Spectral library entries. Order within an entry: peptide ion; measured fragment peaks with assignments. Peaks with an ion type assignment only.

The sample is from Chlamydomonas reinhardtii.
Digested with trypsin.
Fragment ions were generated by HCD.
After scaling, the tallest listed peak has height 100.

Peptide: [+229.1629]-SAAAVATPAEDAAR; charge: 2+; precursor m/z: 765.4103
BEGIN PEAKS
112.087; 9 <imm. R-NH3>,
143.081; 6 <internal AA>,
158.092; 24 <y1-NH3>,
169.097; 10 <internal PA>,
175.118; 88 <y1>,
230.169; 100 <tag ion>,
289.206; 12 <a1>,
298.138; 10 <internal PAE>,
300.166; 9 <y3-NH3>,
317.190; 89 <y3>,
360.243; 8 <a2>,
388.238; 40 <b2>,
413.165; 27 <internal PAED>,
431.280; 8 <a3>,
432.218; 23 <y4>,
459.274; 52 <b3>,
530.312; 71 <b4>,
555.240; 6 <internal PAEDAA>,
601.384; 9 <a5>,
629.380; 41 <b5>,
700.416; 32 <b6>,
729.349; 9 <y7>,
801.465; 41 <b7>,
901.433; 25 <y9>,
1000.501; 10 <y10>,
1071.536; 10 <y11>
END PEAKS
Confidence in the match: near certain

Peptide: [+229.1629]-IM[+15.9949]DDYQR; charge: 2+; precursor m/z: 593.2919
BEGIN PEAKS
112.087; 4 <imm. R-NH3>,
136.075; 20 <imm. Y>,
157.108; 1 <y1-H2O>,
158.092; 5 <y1-NH3>,
175.118; 31 <y1>,
230.170; 28 <tag ion>,
286.150; 6 <y2-NH3>,
303.176; 3 <y2>,
315.258; 40 <a1>,
343.253; 12 <b1>,
426.290; 3 <b2-CH4SO>,
449.213; 3 <y3-NH3>,
466.240; 44 <y3>,
490.289; 2 <b2>,
541.317; 17 <b3-CH4SO>,
561.292; 100 <prec-CH4SO^2>,
564.239; 1 <y4-NH3>,
581.266; 24 <y4>,
605.314; 3 <b3>,
656.343; 50 <b4-CH4SO>,
679.265; 2 <y5-NH3>,
696.294; 4 <y5>,
720.341; 9 <b4>,
779.330; 12 <y6-CH4SO>,
819.407; 9 <b5-CH4SO>,
883.404; 2 <b5>,
947.465; 5 <b6-CH4SO>
END PEAKS
Confidence in the match: near certain

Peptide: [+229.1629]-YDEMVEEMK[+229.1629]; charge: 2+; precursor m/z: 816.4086
BEGIN PEAKS
136.075; 8 <imm. Y>,
201.122; 3 <internal VE-CO>,
229.117; 4 <internal VE>,
230.169; 100 <tag ion>,
245.076; 2 <internal DE>,
365.236; 13 <a1>,
376.115; 3 <internal DEM>,
376.274; 36 <y1>,
393.231; 16 <b1>,
498.260; 3 <y6^2>,
507.314; 28 <y2>,
508.258; 49 <b2>,
609.304; 10 <a3>,
618.343; 3 <y3-H2O>,
636.355; 22 <y3>,
637.300; 39 <b3>,
740.345; 11 <a4>,
747.385; 3 <y4-H2O>,
765.398; 25 <y4>,
768.340; 45 <b4>,
807.399; 6 <prec-H2O^2>,
839.412; 8 <a5>,
864.465; 14 <y5>,
867.408; 29 <b5>,
968.452; 4 <a6>,
977.490; 1 <y6-H2O>,
995.508; 12 <y6>,
996.449; 28 <b6>,
1097.501; 6 <a7>,
1106.539; 4 <y7-H2O>,
1124.548; 16 <y7>,
1125.491; 29 <b7>,
1221.553; 1 <y8-H2O>,
1239.573; 12 <y8>,
1256.531; 9 <b8>
END PEAKS
Confidence in the match: near certain